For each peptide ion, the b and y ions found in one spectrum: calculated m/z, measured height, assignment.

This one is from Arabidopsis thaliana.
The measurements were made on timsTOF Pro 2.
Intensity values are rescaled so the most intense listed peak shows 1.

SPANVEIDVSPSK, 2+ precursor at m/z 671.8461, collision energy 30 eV
331.198 0.547 <y3>
418.230 0.635 <y4>
469.241 0.668 <b5>
517.298 0.221 <y5>
598.283 0.547 <b6>
632.325 0.768 <y6>
745.409 0.304 <y7>
826.394 0.414 <b8>
874.452 1.000 <y8>
973.520 0.122 <y9>
1087.563 0.243 <y10>

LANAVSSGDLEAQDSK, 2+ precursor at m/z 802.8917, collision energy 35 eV
299.171 0.167 <b3>
349.172 0.098 <y3>
370.208 0.559 <b4>
469.277 1.000 <b5>
477.230 0.407 <y4>
548.267 0.534 <y5>
556.309 0.044 <b6>
677.310 0.569 <y6>
700.362 0.436 <b8>
905.421 0.652 <y8>
962.443 0.373 <y9>
1049.475 0.593 <y10>
1057.516 0.348 <b11>
1136.507 0.926 <y11>
1235.575 0.221 <y12>
1420.655 0.221 <y14>

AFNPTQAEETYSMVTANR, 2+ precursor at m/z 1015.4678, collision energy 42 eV
360.199 0.574 <y3>
461.247 0.432 <y4>
560.315 1.000 <y5>
659.315 0.392 <b6>
691.356 0.554 <y6>
730.352 0.615 <b7>
778.388 0.831 <y7>
859.394 0.068 <b8>
941.451 0.561 <y8>
1171.541 0.358 <y10>
1300.584 0.155 <y11>
1371.621 0.547 <y12>

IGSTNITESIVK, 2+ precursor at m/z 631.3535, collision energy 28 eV
258.145 0.337 <b3>
359.265 0.116 <y3>
446.297 0.304 <y4>
473.235 0.182 <b5>
575.340 0.228 <y5>
586.320 0.316 <b6>
676.388 1.000 <y6>
687.367 0.185 <b7>
789.472 0.737 <y7>
816.410 0.175 <b8>
903.442 0.238 <b9>
903.515 0.294 <y8>
1004.562 0.228 <y9>
1016.526 0.144 <b10>
1091.594 0.575 <y10>
1115.594 0.127 <b11>
1148.616 0.261 <y11>

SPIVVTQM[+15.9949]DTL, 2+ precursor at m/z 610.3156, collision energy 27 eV
233.150 1.000 <y2>
298.176 0.692 <b3>
348.177 0.477 <y3>
397.245 0.654 <b4>
495.212 0.700 <y4>
496.313 0.654 <b5>
597.361 0.069 <b6>
623.271 0.592 <y5>
724.318 0.492 <y6>
725.419 0.516 <b7>
823.387 0.631 <y7>
872.455 0.523 <b8>
922.455 0.577 <y8>
987.482 0.846 <b9>
1088.529 0.885 <b10>

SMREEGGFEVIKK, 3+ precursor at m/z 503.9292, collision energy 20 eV
382.239 0.593 <y6++>
388.292 0.603 <y3>
487.360 0.362 <y4>
616.403 0.859 <y5>
618.290 0.688 <b11++>
690.288 1.000 <b6>
747.309 0.633 <b7>
763.471 0.472 <y6>
894.377 0.513 <b8>
1235.573 0.507 <b11>

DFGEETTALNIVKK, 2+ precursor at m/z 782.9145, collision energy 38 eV
263.103 0.942 <b2>
275.208 0.779 <y2>
320.124 0.817 <b3>
449.167 0.192 <b4>
487.360 0.933 <y4>
578.209 0.923 <b5>
601.403 0.779 <y5>
679.257 1.000 <b6>
714.487 0.875 <y6>
780.305 0.615 <b7>
785.524 0.529 <y7>
886.572 0.664 <y8>
964.426 0.385 <b9>
987.620 0.644 <y9>
1116.662 0.548 <y10>
1245.705 0.087 <y11>
1302.726 0.106 <y12>

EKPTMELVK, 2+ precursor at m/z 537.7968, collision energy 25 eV
488.308 0.181 <y4>
619.348 0.269 <y5>
720.396 0.514 <y6>
817.449 1.000 <y7>
829.412 0.366 <b7>

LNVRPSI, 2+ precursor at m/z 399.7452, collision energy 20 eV
316.187 0.185 <y3>
472.288 0.193 <y4>
483.304 0.130 <b4>
571.356 0.361 <y5>
667.389 0.093 <b6>
685.399 1.000 <y6>

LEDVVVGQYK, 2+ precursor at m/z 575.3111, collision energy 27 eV
243.134 0.604 <b2>
310.176 0.597 <y2>
358.161 1.000 <b3>
457.229 0.698 <b4>
495.256 0.417 <y4>
594.325 0.194 <y5>
693.393 0.935 <y6>
792.461 0.712 <y7>
907.488 0.892 <y8>
1036.531 0.986 <y9>

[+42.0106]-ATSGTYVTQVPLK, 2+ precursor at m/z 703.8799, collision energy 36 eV
260.197 0.594 <y2>
357.250 0.720 <y3>
456.318 0.420 <y4>
584.377 1.000 <y5>
685.424 0.860 <y6>
784.493 0.594 <y7>
947.556 0.573 <y8>
1105.625 0.476 <y10>

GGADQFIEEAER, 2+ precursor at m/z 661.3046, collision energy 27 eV
375.199 0.249 <y3>
429.173 0.630 <b5>
504.241 0.558 <y4>
576.241 0.667 <b6>
633.284 1.000 <y5>
689.325 0.424 <b7>
746.368 1.000 <y6>
893.436 0.509 <y7>
947.411 0.485 <b9>
1018.448 0.364 <b10>
1021.495 0.321 <y8>
1136.522 0.376 <y9>
1147.490 0.400 <b11>